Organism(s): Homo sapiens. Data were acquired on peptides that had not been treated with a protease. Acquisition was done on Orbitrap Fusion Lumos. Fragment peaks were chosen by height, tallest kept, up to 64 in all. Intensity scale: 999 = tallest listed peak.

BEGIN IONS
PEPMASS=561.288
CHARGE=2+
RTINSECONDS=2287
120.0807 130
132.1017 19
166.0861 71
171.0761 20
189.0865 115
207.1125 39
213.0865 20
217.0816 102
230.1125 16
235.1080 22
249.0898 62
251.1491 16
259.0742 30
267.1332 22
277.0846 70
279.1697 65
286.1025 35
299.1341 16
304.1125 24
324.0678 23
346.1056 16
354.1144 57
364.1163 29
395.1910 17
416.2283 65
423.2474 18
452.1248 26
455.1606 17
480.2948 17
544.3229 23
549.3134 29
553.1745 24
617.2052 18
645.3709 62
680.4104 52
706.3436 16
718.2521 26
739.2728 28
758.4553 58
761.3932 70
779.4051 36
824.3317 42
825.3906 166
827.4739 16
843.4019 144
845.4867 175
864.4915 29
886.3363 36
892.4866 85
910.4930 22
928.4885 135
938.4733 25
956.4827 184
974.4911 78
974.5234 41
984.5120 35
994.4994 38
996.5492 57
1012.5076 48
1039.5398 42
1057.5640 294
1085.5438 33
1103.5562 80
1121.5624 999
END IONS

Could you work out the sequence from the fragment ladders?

In neutral form, the 2+ precursor at m/z 561.288 has a mass of 1120.561 Da.

y ladder as read from the C-terminus, with water plus a proton (19.018) as the base:
y1 166.0861: +147.0683 = F
y2 279.1697: +113.0836 = L/I
y3 416.2283: +137.0586 = H
y4 544.3229: +128.0946 = K
y5 645.3709: +101.0480 = T
y6 758.4553: +113.0844 = L/I
y7 845.4867: +87.0314 = S
y8 974.5234: +129.0367 = E
Delta (MH+ - last y): 147.05 = M(+15.99)

From a start of one proton (1.007), the b ions read from the N-terminal end:
b2 277.0846: +276.0773 = possibly E + M(+15.99) (order not shown)
b3 364.1163: +87.0317 = S
b ion 706.3436: +342.2273 = a gap (residues unknown)
b ion 843.4019: +137.0583 = H
b ion 956.4827: +113.0808 = L/I
Last b ion to MH+ minus water: 147.08 = F

The matched peptide is M[Oxidation]ESLTKHLF, calculated mass 1120.559 Da. Telling L from I takes more than these masses.

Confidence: 99%
Peaks accounted for: 1121.5624 (parent) | 956.4827 (b8) | 845.4867 (y7) | 825.3906 (b7-H2O) | 843.4019 (b7) | 928.4885 (a8) | 120.0807 (imm(F)) | 892.4866 (b8-CH4SO) | 166.0861 (y1) | 277.0846 (b2) | 279.1697 (y2) | 416.2283 (y3) | 249.0898 (a2) | 645.3709 (y5) | 758.4553 (y6) | 974.5234 (y8) | 779.4051 (b7-CH4SO) | 259.0742 (b2-H2O) | 364.1163 (b3) | 938.4733 (b8-H2O) | 544.3229 (y4) | 213.0865 (b2-CH4SO) | 423.2474 (y7^2) | 480.2948 (int. LTKH) | 827.4739 (y7-H2O) | 346.1056 (b3-H2O) | 706.3436 (b6)